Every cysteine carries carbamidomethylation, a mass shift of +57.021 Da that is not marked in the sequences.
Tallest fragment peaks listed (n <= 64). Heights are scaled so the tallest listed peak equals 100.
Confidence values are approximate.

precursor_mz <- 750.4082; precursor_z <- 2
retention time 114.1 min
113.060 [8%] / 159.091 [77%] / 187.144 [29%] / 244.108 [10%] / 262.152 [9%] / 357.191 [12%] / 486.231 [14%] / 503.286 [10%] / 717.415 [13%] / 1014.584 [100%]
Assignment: LGWEPTVTLADGLK
P(correct): 90%
Not ruled out: none in contention
Chemical formula: C69H110N16O21
Theoretical neutral mass: 1498.8031 Da
Matched intensity: 84%
Cleavages seen: 4 of 13
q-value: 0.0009
From protein: NAD-dependent epimerase/dehydratase domain-containing protein (CHLRE_01g019250v5, A8HPS2)
Organism: Chlamydomonas reinhardtii
Observed mass: 1498.802 Da
Order not fixed by the main ion series: L1-W3, P5-V7, T8-L9, A10-K14
Peaks accounted for:
- W immonium, 159.091
- GW internal, 244.108
- b3, 357.191
- b4, 486.231
- y5, 503.286
- y7, 717.415
- y10, 1014.584

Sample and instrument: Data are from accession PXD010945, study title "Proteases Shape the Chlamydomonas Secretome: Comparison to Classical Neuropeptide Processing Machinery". This one is from Chlamydomonas reinhardtii. Peptides were produced with trypsin as the protease. Instrument for these spectra: Orbitrap Fusion.